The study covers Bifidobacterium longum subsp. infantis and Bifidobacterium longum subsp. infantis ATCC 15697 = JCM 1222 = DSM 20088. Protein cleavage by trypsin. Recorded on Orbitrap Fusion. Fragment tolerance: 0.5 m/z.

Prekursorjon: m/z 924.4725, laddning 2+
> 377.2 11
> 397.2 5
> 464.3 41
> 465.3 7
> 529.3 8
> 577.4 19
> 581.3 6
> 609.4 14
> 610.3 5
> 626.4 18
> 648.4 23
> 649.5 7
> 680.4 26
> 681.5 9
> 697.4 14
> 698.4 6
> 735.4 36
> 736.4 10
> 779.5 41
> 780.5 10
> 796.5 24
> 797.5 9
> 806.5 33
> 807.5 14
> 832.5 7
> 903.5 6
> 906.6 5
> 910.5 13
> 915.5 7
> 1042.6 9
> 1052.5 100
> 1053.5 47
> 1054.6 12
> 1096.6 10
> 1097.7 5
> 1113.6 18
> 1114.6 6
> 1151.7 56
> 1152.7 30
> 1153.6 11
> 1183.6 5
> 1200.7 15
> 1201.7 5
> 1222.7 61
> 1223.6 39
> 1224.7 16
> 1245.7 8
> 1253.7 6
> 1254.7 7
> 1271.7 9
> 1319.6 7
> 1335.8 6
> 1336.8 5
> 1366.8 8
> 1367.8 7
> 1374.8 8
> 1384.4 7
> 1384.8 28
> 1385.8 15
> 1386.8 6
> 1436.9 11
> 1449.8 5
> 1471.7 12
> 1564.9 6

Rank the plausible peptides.
ALVDNLAVMDASALSMAR
Est. probability: 99%

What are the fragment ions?
- y3, 377.2
- y4, 464.3
- y4 13C, 465.3
- y5, 577.4
- b6-NH3, 609.4
- b6-NH3 13C, 610.3
- b6, 626.4
- y6, 648.4
- y6 13C, 649.5
- b7-NH3, 680.4
- b7-NH3 13C, 681.5
- b7, 697.4
- b7 13C, 698.4
- y7, 735.4
- y7 13C, 736.4
- b8-NH3, 779.5
- b8-NH3 13C, 780.5
- b8, 796.5
- b8 13C, 797.5
- y8, 806.5
- y8 13C, 807.5
- y16 2+, 832.5
- y9-H2O, 903.5
- b9-NH3, 910.5
- precursor-H2O 2+, 915.5
- b10, 1042.6
- y10, 1052.5
- y10 13C, 1053.5
- b11-NH3, 1096.6
- b11-NH3 13C, 1097.7
- b11, 1113.6
- b11 13C, 1114.6
- y11, 1151.7
- y11 13C, 1152.7
- b12-NH3, 1183.6
- b12, 1200.7
- b12 13C, 1201.7
- y12, 1222.7
- y12 13C, 1223.6
- b13-H2O, 1253.7
- b13-NH3, 1254.7
- b13, 1271.7
- y13, 1335.8
- y13 13C, 1336.8
- b14-H2O, 1366.8
- b14, 1384.8
- b14 13C, 1385.8
- y14, 1449.8
- b15, 1471.7
- y15, 1564.9